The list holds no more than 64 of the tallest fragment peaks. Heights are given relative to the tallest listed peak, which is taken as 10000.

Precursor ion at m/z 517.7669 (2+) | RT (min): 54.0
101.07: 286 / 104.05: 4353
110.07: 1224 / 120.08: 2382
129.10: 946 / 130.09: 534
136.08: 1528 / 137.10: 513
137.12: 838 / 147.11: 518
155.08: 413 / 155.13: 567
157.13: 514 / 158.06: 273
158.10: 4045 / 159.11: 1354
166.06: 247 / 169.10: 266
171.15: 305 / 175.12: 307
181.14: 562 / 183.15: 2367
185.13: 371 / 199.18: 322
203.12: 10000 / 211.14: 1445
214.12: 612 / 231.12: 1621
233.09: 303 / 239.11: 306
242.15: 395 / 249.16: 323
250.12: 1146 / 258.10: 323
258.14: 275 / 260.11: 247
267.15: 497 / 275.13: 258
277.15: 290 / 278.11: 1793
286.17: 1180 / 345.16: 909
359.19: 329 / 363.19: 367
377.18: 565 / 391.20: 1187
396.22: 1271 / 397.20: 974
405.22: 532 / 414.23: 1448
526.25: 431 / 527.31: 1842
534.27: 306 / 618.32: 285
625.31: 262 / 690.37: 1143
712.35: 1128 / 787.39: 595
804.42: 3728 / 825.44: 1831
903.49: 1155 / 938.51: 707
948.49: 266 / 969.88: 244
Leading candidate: MVNYIQMK[+8.0142] (confidence 99%)
PTMs: a heavy SILAC label on K8
Calculated mass: 1033.5180 Da
Precursor mass error: +1.2 ppm
Intensity explained: 60%
Cleavages seen: 7 of 7
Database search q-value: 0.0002
Protein: Twinfilin-2 (TWF2, Q6IBS0)
Location: 197-204
Precursor neutral mass: 1033.519 Da
Residues whose order the peaks leave open: none
Peak annotations: a2 = 203.12 | Imm-M = 104.05 | y6 = 804.42 | y4 = 527.31 | int. NY = 278.11 | b2 = 231.12 | Imm-Y = 136.08 | y3 = 414.23 | y3-H2O = 396.22 | int. NYI = 391.20 | y2 = 286.17 | y7 = 903.49 | int. NY-CO = 250.12 | y5 = 690.37 | y3-NH3 = 397.20 | b3 = 345.16 | y1-H2O = 137.12 | int. VN = 214.12 | y6-NH3 = 787.39 | y1 = 155.13 | int. VNY = 377.18 | int. YIQ = 405.22 | int. IQ = 242.15 | int. YI-CO = 249.16 | int. YI = 277.15 | Imm-Q = 101.07 | int. QM = 260.11

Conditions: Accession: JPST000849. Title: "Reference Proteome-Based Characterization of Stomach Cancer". Species of origin: Homo sapiens. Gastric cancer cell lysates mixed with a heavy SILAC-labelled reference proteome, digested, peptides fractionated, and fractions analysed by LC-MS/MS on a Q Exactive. Digestion of the proteins employed trypsin. Acquisition: HCD on Q Exactive.